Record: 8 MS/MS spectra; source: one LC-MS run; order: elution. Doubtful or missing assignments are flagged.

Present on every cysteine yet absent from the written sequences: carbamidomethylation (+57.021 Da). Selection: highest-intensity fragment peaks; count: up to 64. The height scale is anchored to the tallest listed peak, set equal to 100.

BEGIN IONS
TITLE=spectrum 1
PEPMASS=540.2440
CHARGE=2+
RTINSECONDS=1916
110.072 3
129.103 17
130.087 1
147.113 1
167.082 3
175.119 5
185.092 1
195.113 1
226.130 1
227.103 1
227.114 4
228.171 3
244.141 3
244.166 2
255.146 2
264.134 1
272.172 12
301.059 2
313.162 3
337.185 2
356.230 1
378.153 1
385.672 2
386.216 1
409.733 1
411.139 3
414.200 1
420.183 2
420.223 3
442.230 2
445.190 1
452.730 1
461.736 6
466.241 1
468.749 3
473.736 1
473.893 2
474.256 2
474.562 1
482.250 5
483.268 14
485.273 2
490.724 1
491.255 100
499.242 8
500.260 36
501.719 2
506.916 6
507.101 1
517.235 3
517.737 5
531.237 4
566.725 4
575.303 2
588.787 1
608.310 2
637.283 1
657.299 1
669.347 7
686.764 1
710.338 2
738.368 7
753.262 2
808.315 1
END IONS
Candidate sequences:
1. SRS[Phospho]WPGGPR | firm, 98%
Modified residues: phosphorylation on S3
Cleavages seen: 6 of 8
Order not fixed by the main ion series: S1-R2
Peak identities: y1 (175.119); b2-H2O (226.130); b2-NH3 (227.114); b2 (244.141); y2-NH3 (255.146); y2 (272.172); b3-H3PO4 (313.162); y4 (386.216); b3 (411.139); y5-NH3 (466.241); y5 (483.268); p-H3PO4(2+) (491.255); b4-H3PO4 (499.242); p-H2O(2+) (531.237); y6 (669.347); b7-H3PO4 (710.338); y7-H3PO4 (738.368); b7 (808.315)

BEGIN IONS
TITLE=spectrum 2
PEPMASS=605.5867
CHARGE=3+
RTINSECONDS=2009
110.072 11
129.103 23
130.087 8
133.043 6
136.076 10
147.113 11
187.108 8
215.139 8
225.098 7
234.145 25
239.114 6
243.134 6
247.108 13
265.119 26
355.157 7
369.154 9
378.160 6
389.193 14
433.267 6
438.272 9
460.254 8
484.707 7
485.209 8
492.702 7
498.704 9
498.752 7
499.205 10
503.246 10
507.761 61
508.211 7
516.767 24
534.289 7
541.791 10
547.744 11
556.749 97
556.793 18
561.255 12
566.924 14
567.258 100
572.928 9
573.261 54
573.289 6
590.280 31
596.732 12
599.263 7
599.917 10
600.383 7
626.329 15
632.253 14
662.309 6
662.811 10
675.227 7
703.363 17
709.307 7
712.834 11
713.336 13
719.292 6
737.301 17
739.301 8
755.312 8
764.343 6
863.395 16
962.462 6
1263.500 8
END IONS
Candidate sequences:
1. EYTHSHVCISAS[Phospho]ESK | fair, 70%
2. EYTHSHVCIS[Phospho]ASESK | speculative, 30%
Peak identities, assuming the first: Imm-H (110.072); y1-H2O (129.103); y1-NH3 (130.087); Imm-C(cam) (133.043); Imm-Y (136.076); y1 (147.113); y2 (234.145); a2 (265.119); b6-H2O(2+) (369.154); b6(2+) (378.160); b8-H2O(2+) (498.704); b8-H2O(2+) 13C (499.205); y5-H3PO4 (503.246); p-H3PO4(3+) (572.928); y6-H3PO4 (590.280); p-NH3(3+) (599.917); y12-H3PO4(2+) (662.309); y12-H3PO4(2+) 13C (662.811); y7-H3PO4 (703.363); y13-H3PO4(2+) (712.834); y13-H3PO4(2+) 13C (713.336); b6-H2O (737.301); b6 (755.312); y8-H3PO4 (863.395); y9-H3PO4 (962.462)

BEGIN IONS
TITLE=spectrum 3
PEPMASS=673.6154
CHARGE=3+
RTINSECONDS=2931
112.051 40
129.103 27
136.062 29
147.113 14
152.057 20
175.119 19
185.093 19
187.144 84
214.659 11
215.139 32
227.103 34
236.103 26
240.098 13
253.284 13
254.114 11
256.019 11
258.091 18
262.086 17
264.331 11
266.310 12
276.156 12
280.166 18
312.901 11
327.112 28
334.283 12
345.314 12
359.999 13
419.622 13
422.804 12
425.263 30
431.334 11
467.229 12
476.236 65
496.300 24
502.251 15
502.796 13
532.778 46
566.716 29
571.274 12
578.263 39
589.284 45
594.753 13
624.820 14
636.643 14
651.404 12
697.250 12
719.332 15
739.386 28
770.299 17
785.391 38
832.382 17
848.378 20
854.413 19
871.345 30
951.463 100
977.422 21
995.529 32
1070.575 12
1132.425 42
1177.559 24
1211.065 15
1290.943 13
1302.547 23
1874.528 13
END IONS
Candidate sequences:
1. STS[Phospho]PCQTPEPDNEAHIR | tentative, 60%
2. S[Phospho]TSPCQTPEPDNEAHIR | speculative, 25%
3. ST[Phospho]SPCQTPEPDNEAHIR | speculative, 10%
Peak identities, assuming the first: y1 (175.119); y3 (425.263); y8-H2O(2+) (467.229); y8(2+) (476.236); y4 (496.300); y10(2+) (589.284); y6 (739.386); y14(2+) (832.382); y7 (854.413); y8 (951.463); y10 (1177.559)

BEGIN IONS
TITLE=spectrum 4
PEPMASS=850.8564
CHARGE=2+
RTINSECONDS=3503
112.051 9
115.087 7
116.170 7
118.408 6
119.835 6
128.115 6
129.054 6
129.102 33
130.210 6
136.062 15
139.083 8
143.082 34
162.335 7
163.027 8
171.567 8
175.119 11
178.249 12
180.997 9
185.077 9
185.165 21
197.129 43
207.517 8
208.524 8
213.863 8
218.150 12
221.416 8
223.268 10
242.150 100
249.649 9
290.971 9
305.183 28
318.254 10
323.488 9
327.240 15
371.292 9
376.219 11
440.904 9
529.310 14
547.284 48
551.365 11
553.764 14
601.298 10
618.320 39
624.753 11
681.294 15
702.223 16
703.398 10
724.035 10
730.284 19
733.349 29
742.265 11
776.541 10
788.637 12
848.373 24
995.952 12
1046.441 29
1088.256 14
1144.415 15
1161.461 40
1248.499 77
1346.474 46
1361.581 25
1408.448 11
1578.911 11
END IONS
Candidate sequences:
1. AAVLSDS[Phospho]EDDAGNASAK | firm, 99%
Modified residues: phosphorylation on S7
Cleavages seen: 11 of 16
Order not fixed by the main ion series: S5-D6, S7-E8, G12-N13, A16-K17
Peak identities: a2 (115.087); y1-H2O (129.102); b2 (143.082); y2 (218.150); b3 (242.150); y3 (305.183); y4 (376.219); y6 (547.284); y7-NH3 (601.298); y7 (618.320); y13-H3PO4(2+) (624.753); y14-H3PO4(2+) (681.294); y14(2+) (730.284); y8 (733.349); y9 (848.373); y11-H3PO4 (1046.441); y11 (1144.415); y12-H3PO4 (1161.461); y13-H3PO4 (1248.499); y13 (1346.474); y14-H3PO4 (1361.581)

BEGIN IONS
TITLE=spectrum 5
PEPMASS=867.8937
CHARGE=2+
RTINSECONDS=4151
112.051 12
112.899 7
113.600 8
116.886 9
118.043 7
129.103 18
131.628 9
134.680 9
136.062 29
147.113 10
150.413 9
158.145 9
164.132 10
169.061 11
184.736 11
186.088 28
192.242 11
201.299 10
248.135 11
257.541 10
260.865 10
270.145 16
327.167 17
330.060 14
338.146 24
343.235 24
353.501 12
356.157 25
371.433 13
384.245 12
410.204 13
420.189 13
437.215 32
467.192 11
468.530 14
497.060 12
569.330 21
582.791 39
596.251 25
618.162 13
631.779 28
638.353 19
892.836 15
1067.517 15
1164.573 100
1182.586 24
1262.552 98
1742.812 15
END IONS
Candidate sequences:
1. GQSTVPPCTAS[Phospho]PEPVK | good, 90%
Modified residues: phosphorylation on S11
Cleavages seen: 5 of 15
Order not fixed by the main ion series: G1-Q2, S3-V5, P6-S11, P12-E13, P14-V15
Peak identities: y1-H2O (129.103); y1 (147.113); b2-NH3 (169.061); b2 (186.088); y3 (343.235); b4-H2O (356.157); y5 (569.330); y11-H3PO4(2+) (582.791); y11(2+) (631.779); y6-H3PO4 (638.353); y10-H3PO4 (1067.517); y11-H3PO4 (1164.573); y11 (1262.552)

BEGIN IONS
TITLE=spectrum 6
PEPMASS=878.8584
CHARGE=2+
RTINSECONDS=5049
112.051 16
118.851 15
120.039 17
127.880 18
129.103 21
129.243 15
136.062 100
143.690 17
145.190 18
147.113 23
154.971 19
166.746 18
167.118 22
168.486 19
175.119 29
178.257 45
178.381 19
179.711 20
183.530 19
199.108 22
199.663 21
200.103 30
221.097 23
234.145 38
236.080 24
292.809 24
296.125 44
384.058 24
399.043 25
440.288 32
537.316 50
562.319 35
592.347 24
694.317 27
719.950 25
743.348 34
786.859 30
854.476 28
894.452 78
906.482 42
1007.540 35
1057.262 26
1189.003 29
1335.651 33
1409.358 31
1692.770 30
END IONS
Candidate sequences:
1. AQS[Phospho]TDS[Phospho]LGTSSSLQSK | tentative, 40%
2. AQS[Phospho]T[Phospho]DSLGTSSSLQSK | speculative, 35%
3. AQST[Phospho]DS[Phospho]LGTSSSLQSK | speculative, 15%
Peak identities, assuming the first: y1-H2O (129.103); y1 (147.113); b2 (200.103); y2 (234.145); y5 (562.319); y9 (894.452); y10 (1007.540)

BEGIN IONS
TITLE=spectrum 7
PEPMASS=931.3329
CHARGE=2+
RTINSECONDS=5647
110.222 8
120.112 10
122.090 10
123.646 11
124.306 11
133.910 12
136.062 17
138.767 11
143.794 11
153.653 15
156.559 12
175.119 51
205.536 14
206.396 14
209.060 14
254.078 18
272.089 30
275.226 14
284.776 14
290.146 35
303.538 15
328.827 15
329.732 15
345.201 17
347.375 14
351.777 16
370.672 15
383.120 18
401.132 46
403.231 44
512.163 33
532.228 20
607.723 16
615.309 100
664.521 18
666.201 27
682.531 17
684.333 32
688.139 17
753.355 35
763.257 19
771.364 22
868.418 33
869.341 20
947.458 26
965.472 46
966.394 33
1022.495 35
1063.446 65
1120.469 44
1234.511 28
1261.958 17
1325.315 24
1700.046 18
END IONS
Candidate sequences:
1. SS[Phospho]DEENGPPSS[Phospho]PDLDR | tentative, 60%
2. S[Phospho]SDEENGPPSS[Phospho]PDLDR | speculative, 35%
Peak identities, assuming the first: y1 (175.119); b3-H3PO4 (272.089); y2 (290.146); b4-H3PO4 (401.132); y3 (403.231); y9(2+) (532.228); y5 (615.309); y6-H3PO4 (684.333); y7-H3PO4 (771.364); y8-H3PO4 (868.418); y7 (869.341); y9-H3PO4 (965.472); y8 (966.394); y10-H3PO4 (1022.495); y9 (1063.446); y10 (1120.469); y11 (1234.511)

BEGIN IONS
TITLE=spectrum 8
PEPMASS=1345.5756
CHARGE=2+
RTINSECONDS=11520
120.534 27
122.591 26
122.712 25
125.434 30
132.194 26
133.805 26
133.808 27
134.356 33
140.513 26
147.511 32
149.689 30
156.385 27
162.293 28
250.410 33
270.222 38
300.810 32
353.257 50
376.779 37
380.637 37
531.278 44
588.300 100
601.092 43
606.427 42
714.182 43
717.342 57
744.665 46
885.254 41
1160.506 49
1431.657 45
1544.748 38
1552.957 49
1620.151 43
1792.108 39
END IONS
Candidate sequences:
1. ET[Phospho]FASDTNEALASLDEAQEGPGETK | tentative, 45%
2. ETFAS[Phospho]DTNEALASLDEAQEGPGETK | speculative, 35%
3. ETFASDT[Phospho]NEALASLDEAQEGPGETK | speculative, 10%
Peak identities, assuming the first: y5 (531.278); y6 (588.300); y7 (717.342); y11 (1160.506); y14 (1431.657); y15 (1544.748)

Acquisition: The specimen is from Mus musculus. The digestion used trypsin. MS/MS acquired on LTQ Orbitrap Elite.